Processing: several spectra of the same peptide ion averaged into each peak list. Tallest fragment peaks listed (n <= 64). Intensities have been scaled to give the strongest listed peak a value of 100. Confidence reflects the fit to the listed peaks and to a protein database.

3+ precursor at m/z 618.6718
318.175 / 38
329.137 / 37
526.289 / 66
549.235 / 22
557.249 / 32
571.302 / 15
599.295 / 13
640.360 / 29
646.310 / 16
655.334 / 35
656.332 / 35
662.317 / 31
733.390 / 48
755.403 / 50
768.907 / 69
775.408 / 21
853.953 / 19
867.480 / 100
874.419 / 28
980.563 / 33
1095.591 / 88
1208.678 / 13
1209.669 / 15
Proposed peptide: FGIAGEAIDIIVEHLEK (0.99)
Monoisotopic mass: 1852.9935 Da
Explained intensity: 74%
Order taken from the database: G2-I3, A4-E6, I11-V12, L15-K17
Assignments:
b3: 318.175
int. AGEA: 329.137
y4: 526.289
y11++: 640.360
b7: 646.310
y5: 655.334
b14++: 733.390
y14++: 768.907
y16++: 853.953
y7: 867.480
b9: 874.419
y8: 980.563
y9: 1095.591
y10: 1208.678
y10 M+1: 1209.669

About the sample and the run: Species sampled: Zea mays. Fragmentation was carried out by CID.